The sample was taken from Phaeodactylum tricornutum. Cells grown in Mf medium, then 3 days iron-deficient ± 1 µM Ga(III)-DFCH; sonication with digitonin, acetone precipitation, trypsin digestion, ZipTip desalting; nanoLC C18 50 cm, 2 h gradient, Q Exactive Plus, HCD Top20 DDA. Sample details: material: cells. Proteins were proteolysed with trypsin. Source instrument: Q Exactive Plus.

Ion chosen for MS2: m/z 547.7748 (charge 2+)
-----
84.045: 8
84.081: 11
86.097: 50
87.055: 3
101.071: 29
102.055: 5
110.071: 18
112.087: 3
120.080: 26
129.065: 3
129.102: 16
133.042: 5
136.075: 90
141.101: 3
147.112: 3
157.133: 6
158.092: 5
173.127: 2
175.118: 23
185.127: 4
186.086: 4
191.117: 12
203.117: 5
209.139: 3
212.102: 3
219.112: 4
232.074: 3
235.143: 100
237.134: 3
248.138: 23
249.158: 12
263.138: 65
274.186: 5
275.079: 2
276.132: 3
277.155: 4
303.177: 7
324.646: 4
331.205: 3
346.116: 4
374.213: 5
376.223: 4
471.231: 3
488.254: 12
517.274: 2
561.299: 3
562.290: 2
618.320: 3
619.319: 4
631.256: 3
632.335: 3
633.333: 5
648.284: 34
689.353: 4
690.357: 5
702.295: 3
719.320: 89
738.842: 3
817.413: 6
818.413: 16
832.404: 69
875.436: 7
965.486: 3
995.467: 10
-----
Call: VYIAC(cam)NAGAR
Estimated probability: 99%
Modified residues: carbamidomethylation on C5
Error: +1.1 ppm
Cleavages seen: 8 of 9
Order not shown by the fragments: G8-A9
Annotated peaks:
* 175.118 = y1
* 303.177 = y3
* 374.213 = y4
* 488.254 = y5
* 648.284 = y6
* 324.646 = y6 2+
* 719.320 = y7
* 832.404 = y8
* 995.467 = y9
* 263.138 = b2
* 376.223 = b3
* 158.092 = y1-NH3
* 471.231 = y5-NH3
* 631.256 = y6-NH3
* 702.295 = y7-NH3
* 235.143 = a2
* 101.071 = int(AG-CO)
* 129.065 = int(AG)
* 157.133 = int(IA-CO)
* 185.127 = int(IA)
* 186.086 = int(NA)
* 232.074 = int(AC(cam))
* 249.158 = int(YI-CO)
* 275.079 = int(C(cam)N)
* 277.155 = int(YI)
* 346.116 = int(AC(cam)N)
* 86.097 = imm. L/I
* 87.055 = imm. N
* 112.087 = imm. R-NH3
* 133.042 = imm. C(cam)
* 136.075 = imm. Y